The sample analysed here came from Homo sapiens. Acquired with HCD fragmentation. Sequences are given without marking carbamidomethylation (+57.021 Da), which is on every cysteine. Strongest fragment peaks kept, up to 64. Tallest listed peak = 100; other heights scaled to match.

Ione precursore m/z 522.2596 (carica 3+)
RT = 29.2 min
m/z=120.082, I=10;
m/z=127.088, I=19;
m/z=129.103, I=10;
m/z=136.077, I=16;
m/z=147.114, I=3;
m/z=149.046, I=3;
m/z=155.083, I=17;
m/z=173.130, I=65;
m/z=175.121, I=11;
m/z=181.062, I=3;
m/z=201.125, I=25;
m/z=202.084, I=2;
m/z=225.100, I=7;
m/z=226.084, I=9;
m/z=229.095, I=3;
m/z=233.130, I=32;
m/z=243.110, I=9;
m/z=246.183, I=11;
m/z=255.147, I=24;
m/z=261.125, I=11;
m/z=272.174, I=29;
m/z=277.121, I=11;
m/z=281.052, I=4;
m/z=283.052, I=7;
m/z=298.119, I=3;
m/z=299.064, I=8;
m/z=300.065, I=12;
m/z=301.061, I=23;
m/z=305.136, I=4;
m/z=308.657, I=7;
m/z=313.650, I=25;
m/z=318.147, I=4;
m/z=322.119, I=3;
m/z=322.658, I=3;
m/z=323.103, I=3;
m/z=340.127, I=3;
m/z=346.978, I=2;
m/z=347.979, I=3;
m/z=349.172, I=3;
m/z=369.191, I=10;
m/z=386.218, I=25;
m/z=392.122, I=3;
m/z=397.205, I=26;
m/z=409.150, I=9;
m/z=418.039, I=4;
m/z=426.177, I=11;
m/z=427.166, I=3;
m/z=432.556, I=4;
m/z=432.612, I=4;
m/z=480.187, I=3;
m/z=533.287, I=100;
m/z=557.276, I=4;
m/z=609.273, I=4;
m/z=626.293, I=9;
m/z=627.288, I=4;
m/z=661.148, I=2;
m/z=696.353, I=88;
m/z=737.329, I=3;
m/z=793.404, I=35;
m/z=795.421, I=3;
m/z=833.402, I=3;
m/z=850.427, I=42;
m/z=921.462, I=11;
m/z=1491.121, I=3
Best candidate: TVQNNSAGPYFNPR
ID confidence: very strong
Precursor error: +8.9 ppm
Intensity explained: 73%
Cleavages seen: 10 of 13
Species: Homo sapiens
Matched peaks:
120.082  immonium F
127.088  int GP-CO
136.077  immonium Y
155.083  int GP
173.130  a2+
175.121  y1+
201.125  b2+
202.084  int NS
229.095  int NN
233.130  int PY-CO
243.110  int QN
255.147  y2-NH3+
261.125  int PY
272.174  y2+
318.147  int GPY
369.191  y3-NH3+
386.218  y3+
397.205  y6++
533.287  y4+
557.276  b5+
626.293  b6-H2O+
696.353  y5+
793.404  y6+
833.402  y7-NH3+
850.427  y7+
921.462  y8+